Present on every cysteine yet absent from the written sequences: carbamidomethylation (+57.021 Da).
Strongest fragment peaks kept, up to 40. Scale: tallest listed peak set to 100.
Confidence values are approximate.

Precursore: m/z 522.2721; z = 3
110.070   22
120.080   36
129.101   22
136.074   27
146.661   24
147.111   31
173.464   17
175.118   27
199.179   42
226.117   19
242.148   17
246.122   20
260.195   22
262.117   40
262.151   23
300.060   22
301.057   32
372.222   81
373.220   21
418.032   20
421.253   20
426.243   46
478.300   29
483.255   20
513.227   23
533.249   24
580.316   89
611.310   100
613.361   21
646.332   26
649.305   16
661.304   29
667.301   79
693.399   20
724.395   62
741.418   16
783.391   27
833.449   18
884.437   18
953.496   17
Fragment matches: {"immonium H": 110.070, "immonium Y": 136.074, "y1": 175.118, "a2": 199.179, "y3": 373.220, "y4": 533.249, "y5": 646.332, "y10-NH3^2": 661.304, "y6": 783.391, "y7": 884.437}
Proposed peptide: ILQYYTHICPTR
P(correct): 99%
Elemental formula: C71H109N19O19S | Error: +4.9 ppm | Share of listed intensity explained: 21% | Backbone bonds with an ion: 6 of 11 | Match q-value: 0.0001 | Source protein: Unconventional myosin-Ic (H4Q32_002797, A0ABQ8MP12) | Organism: Labeo rohita | Order not fixed by the main ion series: I1-Y5, P10-T11
Looks chimeric with: LRPEDITQIQPQK (3+, m/z 522.63): y1 147.111, y3 372.222, b5 611.310, y5 613.361, b6 724.395, y6 741.418, b8 953.496

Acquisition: The origin of the sample is Labeo rohita. SDS lysis, FASP trypsin digestion, C18 tip cleanup; 1 ug peptides on Easy-nLC 1200 with Orbitrap Fusion, 120 min gradient, DDA, label-free quantification. Sample conditions: material: intestine tissue; treatment: vehicle (PBS injection); time: 48 hours post infection. The protease used was trypsin. Setup: Orbitrap Fusion, HCD.